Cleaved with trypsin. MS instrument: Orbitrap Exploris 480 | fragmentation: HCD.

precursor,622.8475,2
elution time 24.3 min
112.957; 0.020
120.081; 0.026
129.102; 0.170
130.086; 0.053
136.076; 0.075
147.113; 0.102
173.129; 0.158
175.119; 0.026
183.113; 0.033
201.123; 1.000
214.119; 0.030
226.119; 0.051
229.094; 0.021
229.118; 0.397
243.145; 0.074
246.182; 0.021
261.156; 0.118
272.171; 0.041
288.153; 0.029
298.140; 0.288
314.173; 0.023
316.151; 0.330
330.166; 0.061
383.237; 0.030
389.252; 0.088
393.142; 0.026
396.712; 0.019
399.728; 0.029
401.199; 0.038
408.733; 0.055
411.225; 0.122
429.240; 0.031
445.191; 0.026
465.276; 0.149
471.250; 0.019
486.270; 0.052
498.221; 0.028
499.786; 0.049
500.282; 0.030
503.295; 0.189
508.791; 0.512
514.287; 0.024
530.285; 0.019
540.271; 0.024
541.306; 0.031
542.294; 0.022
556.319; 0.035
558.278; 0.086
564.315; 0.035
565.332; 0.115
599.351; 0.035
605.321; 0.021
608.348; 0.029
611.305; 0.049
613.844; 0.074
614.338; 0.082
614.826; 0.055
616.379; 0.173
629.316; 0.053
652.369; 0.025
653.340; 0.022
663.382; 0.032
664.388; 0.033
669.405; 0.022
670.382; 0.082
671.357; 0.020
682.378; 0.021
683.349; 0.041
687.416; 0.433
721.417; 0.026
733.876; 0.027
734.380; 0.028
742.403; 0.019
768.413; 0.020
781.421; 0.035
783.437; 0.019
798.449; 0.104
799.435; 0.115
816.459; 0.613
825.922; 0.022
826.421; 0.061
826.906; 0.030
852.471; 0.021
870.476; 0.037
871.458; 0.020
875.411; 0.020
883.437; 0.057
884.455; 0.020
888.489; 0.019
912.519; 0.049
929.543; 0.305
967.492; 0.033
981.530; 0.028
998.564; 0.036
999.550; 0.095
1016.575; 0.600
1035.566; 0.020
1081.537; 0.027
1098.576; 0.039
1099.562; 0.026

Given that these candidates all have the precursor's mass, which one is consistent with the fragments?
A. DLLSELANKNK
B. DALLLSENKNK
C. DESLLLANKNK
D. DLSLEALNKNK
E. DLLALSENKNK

Candidate D: DLSLEALNKNK.

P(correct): 0.99
Fragment matches:
129.10	y1-H2O
130.09	y1-NH3
147.11	y1
201.12	a2
229.12	b2
243.15	y2-H2O
261.16	y2
288.15	a3
298.14	b3-H2O
314.17	internal LEA
316.15	b3
330.17	internal SLE
389.25	y3
399.73	y7-H2O++
408.73	y7++
411.23	b4-H2O
429.24	b4
465.28	y8++
486.27	y4-NH3
499.79	y9-H2O++
500.28	y9-NH3++
503.30	y4
508.79	y9++
530.29	a5
540.27	b5-H2O
558.28	b5
565.33	y10++
599.35	y5-NH3
611.31	b6-H2O
613.84	parent-H2O++
614.34	parent-NH3++
616.38	y5
629.32	b6
687.42	y6
742.40	b7
798.45	y7-H2O
799.44	y7-NH3
816.46	y7
912.52	y8-NH3
929.54	y8
998.56	y9-H2O
999.55	y9-NH3
1016.58	y9
1098.58	b10